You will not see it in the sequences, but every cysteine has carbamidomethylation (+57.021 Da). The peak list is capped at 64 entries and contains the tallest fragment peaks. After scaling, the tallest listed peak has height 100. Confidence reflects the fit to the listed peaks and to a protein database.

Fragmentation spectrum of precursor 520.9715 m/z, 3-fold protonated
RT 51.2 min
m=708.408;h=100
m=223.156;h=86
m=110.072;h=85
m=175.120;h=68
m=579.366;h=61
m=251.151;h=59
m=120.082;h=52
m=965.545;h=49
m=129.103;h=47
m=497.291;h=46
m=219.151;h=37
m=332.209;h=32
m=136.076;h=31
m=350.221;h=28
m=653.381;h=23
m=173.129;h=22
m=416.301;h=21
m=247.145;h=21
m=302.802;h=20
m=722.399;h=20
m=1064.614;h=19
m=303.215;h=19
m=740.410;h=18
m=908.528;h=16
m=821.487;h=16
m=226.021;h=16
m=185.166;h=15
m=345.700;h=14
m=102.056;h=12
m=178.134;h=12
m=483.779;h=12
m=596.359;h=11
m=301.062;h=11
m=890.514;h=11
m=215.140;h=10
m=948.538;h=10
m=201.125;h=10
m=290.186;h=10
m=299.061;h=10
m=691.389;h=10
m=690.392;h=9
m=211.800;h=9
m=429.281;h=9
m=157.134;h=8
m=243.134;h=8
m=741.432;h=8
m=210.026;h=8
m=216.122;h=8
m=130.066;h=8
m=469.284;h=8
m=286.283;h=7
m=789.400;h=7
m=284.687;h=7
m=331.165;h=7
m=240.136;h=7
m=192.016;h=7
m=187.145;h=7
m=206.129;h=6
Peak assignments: 175.120: y1 +R; 303.215: y2 +K; 416.301: y3 +L; 579.366: y4 +Y; 290.186: y4 2+; 708.408: y5 +E; 821.487: y6 +I; 908.528: y7 +S; 965.545: y8 +G; 1064.614: y9 +V; 251.151: b2 +HI; 350.221: b3 +V; 497.291: b4 +F; 596.359: b5 +V; 653.381: b6 +G; 740.410: b7 +S; 690.392: y5-H2O; 691.389: y5-NH3; 345.700: y5-H2O 2+; 890.514: y7-H2O; 332.209: b3-H2O; 722.399: b7-H2O; 223.156: a2; 173.129: SI-CO internal; 201.125: SI internal; 215.140: IE-CO internal; 219.151: VF-CO internal; 243.134: IE internal; 247.145: VF internal; 102.056: Imm-E; 110.072: Imm-H; 120.082: Imm-F; 136.076: Imm-Y
Candidates, best first:
1) HIVFVGSIEYLKR (0.99)
Mods: none; Calculated monoisotopic mass: 1559.8824 Da; Matched intensity: 79%; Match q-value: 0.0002; Neutral mass: 1559.893 Da

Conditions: The study covers Mus musculus and Rattus norvegicus. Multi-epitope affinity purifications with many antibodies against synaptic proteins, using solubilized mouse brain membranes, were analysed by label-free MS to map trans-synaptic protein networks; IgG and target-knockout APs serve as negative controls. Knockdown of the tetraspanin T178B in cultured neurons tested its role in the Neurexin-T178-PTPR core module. Digest: trypsin. Tandem mass spectra were obtained by HCD.